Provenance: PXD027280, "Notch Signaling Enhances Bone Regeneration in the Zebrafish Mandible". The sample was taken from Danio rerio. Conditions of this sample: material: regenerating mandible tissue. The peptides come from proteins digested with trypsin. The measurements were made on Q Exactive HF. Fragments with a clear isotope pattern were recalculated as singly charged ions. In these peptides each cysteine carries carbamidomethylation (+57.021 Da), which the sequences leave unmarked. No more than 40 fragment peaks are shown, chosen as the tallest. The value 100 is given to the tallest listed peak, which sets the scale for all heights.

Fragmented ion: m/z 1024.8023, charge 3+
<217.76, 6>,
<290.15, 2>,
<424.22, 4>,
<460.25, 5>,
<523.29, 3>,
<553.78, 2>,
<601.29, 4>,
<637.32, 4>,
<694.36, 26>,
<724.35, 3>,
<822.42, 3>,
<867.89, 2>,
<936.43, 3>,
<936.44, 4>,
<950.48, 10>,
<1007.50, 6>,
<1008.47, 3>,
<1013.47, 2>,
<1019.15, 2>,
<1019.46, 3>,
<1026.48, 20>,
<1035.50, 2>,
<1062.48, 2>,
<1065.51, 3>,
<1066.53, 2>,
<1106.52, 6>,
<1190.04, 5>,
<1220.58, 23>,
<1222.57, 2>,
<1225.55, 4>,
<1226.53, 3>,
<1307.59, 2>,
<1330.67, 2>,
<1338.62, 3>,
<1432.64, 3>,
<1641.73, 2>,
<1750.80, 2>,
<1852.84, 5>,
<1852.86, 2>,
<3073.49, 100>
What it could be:
  RQSHQSPDVANPDSSQLCDGAQPHGIDR, 99%
Modified residues: only the fixed ones
Formula: C123H194N44O47S
Mass error: -0.4 ppm
Matched intensity: 40%
Protein: Vitamin D-binding protein (gc, A0A0R4ITN2)
Position in protein: 316-343
Neutral mass: 3071.385 Da
Order taken from the database: R1-Q5, P7-D8, P12-D13, S14-Q16, G20-A21, P23-H24, G25-I26, D27-R28
Fragment annotation:
y2	290.15
y4	460.25
b5	637.32
y6	694.36
b6	724.35
y7	822.42
b16++	867.89
b8	936.43
y9	950.48
y19++	1019.46
b9	1035.50
y10	1065.51
b10	1106.52
b22++	1190.04
b11	1220.58
y11	1225.55
y12	1338.62
b13	1432.64
y17	1852.84